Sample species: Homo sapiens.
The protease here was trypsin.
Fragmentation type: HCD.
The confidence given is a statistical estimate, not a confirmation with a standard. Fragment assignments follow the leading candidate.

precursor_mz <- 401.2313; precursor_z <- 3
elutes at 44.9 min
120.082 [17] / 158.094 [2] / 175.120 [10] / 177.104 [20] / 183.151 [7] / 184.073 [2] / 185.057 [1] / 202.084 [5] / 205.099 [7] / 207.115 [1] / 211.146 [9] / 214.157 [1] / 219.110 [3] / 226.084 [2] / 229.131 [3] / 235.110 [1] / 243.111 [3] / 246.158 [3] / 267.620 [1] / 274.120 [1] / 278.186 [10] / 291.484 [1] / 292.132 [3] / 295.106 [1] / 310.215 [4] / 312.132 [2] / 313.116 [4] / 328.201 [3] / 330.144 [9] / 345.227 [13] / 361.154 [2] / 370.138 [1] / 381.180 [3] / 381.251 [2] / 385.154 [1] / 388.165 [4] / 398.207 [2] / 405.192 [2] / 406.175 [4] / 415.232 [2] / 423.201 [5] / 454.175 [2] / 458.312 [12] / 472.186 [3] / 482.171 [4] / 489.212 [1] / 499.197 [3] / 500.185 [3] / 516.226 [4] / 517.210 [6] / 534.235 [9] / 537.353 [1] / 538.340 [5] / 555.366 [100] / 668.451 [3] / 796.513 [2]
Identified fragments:
y1	175.12
y2	246.16
y3	345.23
y4	458.31
y5	555.37
y5 2+	278.19
y6	668.45
y7	796.51
b2	205.10
b3	292.13
b4	406.18
b5	534.24
y1-NH3	158.09
y2-NH3	229.13
y3-NH3	328.20
y5-NH3	538.34
b3-H2O	274.12
b4-H2O	388.17
b5-H2O	516.23
b5-NH3	517.21
a2	177.10
int(IP-CO)	183.15
int(SN-H2O)	184.07
int(SN)	202.08
int(FS-CO)	207.12
int(IP)	211.15
int(FS)	235.11
int(NQ)	243.11
int(PLV)	310.22
int(SNQ-H2O)	312.13
int(SNQ)	330.14
int(PLVA)	381.25
imm(F)	120.08
Top hit: GFSNQIPLVAR
Estimated confidence: 99%
Modifications: none; Error: +8.8 ppm; Intensity explained: 85%; Backbone bonds with an ion: 9 of 10; Organism: Homo sapiens; Stretches of unproven order: G1-F2